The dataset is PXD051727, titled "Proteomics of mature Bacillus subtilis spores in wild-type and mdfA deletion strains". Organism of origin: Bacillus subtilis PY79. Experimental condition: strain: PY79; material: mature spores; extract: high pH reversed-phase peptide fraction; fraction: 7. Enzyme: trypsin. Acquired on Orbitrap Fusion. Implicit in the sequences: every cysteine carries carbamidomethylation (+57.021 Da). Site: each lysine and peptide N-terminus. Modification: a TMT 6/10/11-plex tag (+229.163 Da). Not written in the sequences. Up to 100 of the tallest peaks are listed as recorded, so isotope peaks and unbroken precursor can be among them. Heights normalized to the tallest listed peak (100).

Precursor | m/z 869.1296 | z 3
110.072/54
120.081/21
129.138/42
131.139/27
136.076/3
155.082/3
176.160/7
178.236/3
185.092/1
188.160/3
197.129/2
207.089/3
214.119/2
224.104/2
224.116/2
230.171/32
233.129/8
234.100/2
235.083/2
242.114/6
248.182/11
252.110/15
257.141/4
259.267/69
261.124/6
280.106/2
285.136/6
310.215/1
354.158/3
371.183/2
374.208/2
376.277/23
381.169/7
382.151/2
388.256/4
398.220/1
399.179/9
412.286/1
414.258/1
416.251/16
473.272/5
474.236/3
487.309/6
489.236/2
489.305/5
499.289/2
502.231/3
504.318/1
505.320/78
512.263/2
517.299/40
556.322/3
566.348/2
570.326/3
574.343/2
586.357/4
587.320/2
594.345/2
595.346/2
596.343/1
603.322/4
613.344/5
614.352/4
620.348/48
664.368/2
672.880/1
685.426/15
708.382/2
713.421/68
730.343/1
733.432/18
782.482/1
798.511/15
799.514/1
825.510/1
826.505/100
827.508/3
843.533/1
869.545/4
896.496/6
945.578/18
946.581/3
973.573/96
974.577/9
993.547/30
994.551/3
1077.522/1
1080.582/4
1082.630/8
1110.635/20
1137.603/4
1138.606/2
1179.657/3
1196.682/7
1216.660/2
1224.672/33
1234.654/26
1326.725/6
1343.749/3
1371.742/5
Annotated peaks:
110.072 immonium H
120.081 immonium F
129.138 tag reporter
131.139 tag reporter
136.076 immonium Y
155.082 internal-PG
185.092 internal-SP
197.129 internal-PV
224.104 internal-PGS-H2O
224.116 internal-HN-CO
230.171 tag ion
233.129 internal-PY-CO
242.114 internal-PGS
252.110 internal-HN
257.141 internal-FH-CO
261.124 internal-PY
285.136 internal-FH
310.215 internal-PVL
374.208 internal-PYL
376.277 y1
388.256 a1
398.220 internal-LFH
399.179 internal-FHN
416.251 b1
487.309 y2-H2O
489.236 internal-PYLN[Deamidated]
489.305 a2
499.289 b2-H2O
502.231 internal-PGSPY
505.320 y2
512.263 internal-LFHN
517.299 b2
586.357 a3
594.345 internal-PVLFH
603.322 y3-NH3
620.348 y3
685.426 a4
708.382 internal-PVLFHN
713.421 b4
733.432 y4
798.511 a5
799.514 a5+i
826.505 b5
827.508 b5+i
896.496 y5
945.578 a6
946.581 a6+i
973.573 b6
974.577 b6+i
993.547 y6
994.551 y6+i
1080.582 y7
1110.635 b7
1137.603 y8
1138.606 y8+i
1196.682 a8
1224.672 b8
1234.654 y9
1343.749 a9
1371.742 b9
Best hit: WTPVLFHNFPGSPYLN[Deamidated]EK
ID confidence: 0.99
Mods: deamidation on N16; Molecular formula: C120[13C]8H183N25[15N]2O31; Calculated monoisotopic mass: 2604.3782 Da; Error: -4.3 ppm; Bond coverage: 16 of 17; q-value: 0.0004; Source protein: Putative sporulation hydrolase CotR (cotR, O06996); Taxon: Bacillus subtilis; Stretches of unproven order: P3-V4